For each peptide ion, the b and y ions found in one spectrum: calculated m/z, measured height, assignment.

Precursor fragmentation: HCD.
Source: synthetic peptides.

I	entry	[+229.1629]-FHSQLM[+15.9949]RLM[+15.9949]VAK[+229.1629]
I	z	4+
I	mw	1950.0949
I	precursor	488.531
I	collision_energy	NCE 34
m/z intensité attribution
224.160 0.037 y2^2+
257.652 0.951 b2^2+
301.168 0.488 b3^2+
347.212 0.037 y4^2+
365.198 0.427 b4^2+
376.276 0.610 y1
377.239 0.756 b1
382.541 0.073 b7^3+
403.754 0.012 y5^2+
408.245 0.037 y8^3+
420.236 0.049 b8^3+
421.740 0.110 b5^2+
447.313 0.805 y2
469.248 0.171 b9^3+
481.805 0.134 y6^2+
502.270 0.024 b10^3+
514.298 1.000 b2
525.628 0.037 y11^3+
546.381 0.305 y3
555.322 0.317 y7^2+
601.330 0.256 b3
611.864 0.561 y8^2+
675.894 0.122 y9^2+
693.417 0.037 y4
703.368 0.061 b9^2+
719.410 0.085 y10^2+
729.388 0.122 b4

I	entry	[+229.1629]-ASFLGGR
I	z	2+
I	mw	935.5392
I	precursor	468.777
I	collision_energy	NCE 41
m/z intensité attribution
175.119 0.630 y1
232.140 0.070 y2
289.162 0.130 y3
301.207 0.250 b1
388.239 0.630 b2
402.246 0.130 y4
535.308 1.000 b3
549.314 0.100 y5
636.346 0.280 y6
648.392 0.240 b4
705.413 0.220 b5

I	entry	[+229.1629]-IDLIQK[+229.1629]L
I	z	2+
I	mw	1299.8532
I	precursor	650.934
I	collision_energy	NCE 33
m/z intensité attribution
132.102 0.080 y1
343.254 0.460 b1
458.281 1.000 b2
489.360 0.210 y2
571.365 0.390 b3
585.387 0.620 b6^2+
617.418 0.440 y3
684.449 0.390 b4
730.502 0.260 y4
812.508 0.160 b5
843.586 0.530 y5
958.613 0.430 y6

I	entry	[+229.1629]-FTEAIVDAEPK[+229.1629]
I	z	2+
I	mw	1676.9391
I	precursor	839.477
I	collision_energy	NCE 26
m/z intensité attribution
376.276 0.040 y1
377.239 0.160 b1
473.328 1.000 y2
478.286 0.070 b2
602.371 0.090 y3
607.329 0.200 b3
673.408 0.490 y4
678.366 0.200 b4
788.435 0.180 y5
791.450 0.290 b5
887.504 0.220 y6
890.518 0.190 b6
1000.588 0.090 y7
1005.545 0.450 b7
1071.625 0.100 y8
1076.583 0.100 b8
1200.667 0.040 y9
1205.625 0.420 b9
1301.715 0.090 y10

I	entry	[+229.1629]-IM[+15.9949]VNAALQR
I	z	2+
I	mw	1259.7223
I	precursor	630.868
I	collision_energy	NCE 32
m/z intensité attribution
175.119 1.000 y1
303.178 0.070 y2
343.254 0.740 b1
416.262 0.050 y3
487.299 0.080 y4
490.290 0.150 b2
558.336 0.370 y5
589.358 0.090 b3
672.379 0.180 y6
703.401 0.120 b4
771.447 0.230 y7
774.438 0.190 b5
845.475 0.410 b6
918.483 0.200 y8
958.559 0.220 b7
1086.618 0.140 b8

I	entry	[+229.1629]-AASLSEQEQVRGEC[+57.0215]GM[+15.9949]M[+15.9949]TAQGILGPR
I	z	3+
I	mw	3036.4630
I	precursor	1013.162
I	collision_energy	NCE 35
m/z intensité attribution
301.207 0.800 b1
329.193 0.400 y3
372.244 0.600 b2
442.277 0.400 y4
459.276 0.600 b3
572.361 0.800 b4
612.383 0.200 y6
659.393 0.400 b5
714.886 0.600 b11^2+
740.441 0.200 y7
788.435 0.800 b6
807.918 0.600 b13^2+
811.478 1.000 y8
912.526 0.400 y9
916.494 0.600 b7
1045.536 0.800 b8
1149.522 0.400 b19^2+
1173.595 0.400 b9
1272.663 0.400 b10
1369.139 0.200 y25^2+

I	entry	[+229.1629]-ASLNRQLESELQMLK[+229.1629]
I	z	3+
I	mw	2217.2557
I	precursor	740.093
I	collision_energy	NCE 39
m/z intensité attribution
301.207 0.220 b1
376.276 1.000 y1
386.237 0.170 b5^2+
388.239 0.190 b2
450.267 0.040 b6^2+
489.360 0.400 y2
501.323 0.170 b3
571.330 0.150 b8^2+
614.846 0.070 b9^2+
615.366 0.210 b4
620.400 0.340 y3
679.367 0.420 b10^2+
735.909 0.200 b11^2+
748.459 0.180 y4
771.467 0.070 b5
799.939 0.350 b12^2+
859.477 0.060 y12^2+
861.543 0.160 y5
865.459 0.080 b13^2+
959.535 0.050 y14^2+
990.586 0.050 y6
1077.618 0.100 y7
1206.660 0.070 y8
1357.727 0.130 b10
1470.811 0.070 b11